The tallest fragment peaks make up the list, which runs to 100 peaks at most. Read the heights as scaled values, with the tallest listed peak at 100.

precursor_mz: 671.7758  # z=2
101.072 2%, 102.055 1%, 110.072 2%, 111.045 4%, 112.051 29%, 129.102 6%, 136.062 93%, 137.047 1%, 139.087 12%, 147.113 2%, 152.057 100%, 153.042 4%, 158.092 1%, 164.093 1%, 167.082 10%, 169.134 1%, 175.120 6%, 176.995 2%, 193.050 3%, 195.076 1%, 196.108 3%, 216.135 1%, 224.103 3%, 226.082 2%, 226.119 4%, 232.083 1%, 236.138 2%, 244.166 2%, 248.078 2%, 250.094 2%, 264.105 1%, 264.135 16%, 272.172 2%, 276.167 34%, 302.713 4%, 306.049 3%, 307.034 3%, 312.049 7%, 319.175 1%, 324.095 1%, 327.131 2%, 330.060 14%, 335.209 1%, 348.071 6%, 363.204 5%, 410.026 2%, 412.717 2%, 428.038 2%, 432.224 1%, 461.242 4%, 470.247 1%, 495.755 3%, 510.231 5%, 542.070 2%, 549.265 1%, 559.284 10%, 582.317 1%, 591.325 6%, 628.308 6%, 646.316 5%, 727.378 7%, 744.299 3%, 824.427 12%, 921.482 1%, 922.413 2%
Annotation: 276.167 y2; 139.087 b2-H2O; 824.427 y8-H3PO4; 559.284 y5; 727.378 y7-H3PO4; 175.120 y1; 129.102 a2; 628.308 y6-H3PO4; 510.231 y9^2+; 461.242 y9-H3PO4^2+; 226.119 b3-H3PO4; 922.413 y8; 412.717 y8-H3PO4^2+; 921.482 y9-H3PO4; 158.092 y1-NH3; 324.095 b3
Peptide: VGS(+79.97)PPVS(+79.97)PADTR
Match probability: 99%
Modifications: phosphorylation on S3 and phosphorylation on S7
Matched intensity: 24%
Cleavages seen: 5 of 11
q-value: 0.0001
Precursor neutral mass: 1341.537 Da
Residues the ladder does not order: V1-S3, P5-S7, P8-D10

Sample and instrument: Species: Neurospora crassa. Recorded for this sample: strain: FGSC 2489; genotype: wild type; medium: Vogel's salts, pre-grown on 2% sucrose; treatment: glucomannodextrins; dose: 2 mM; time: 2 minute; extract: IMAC phosphopeptide enrichment. The sample was digested using trypsin. Instrument for these spectra: Q Exactive.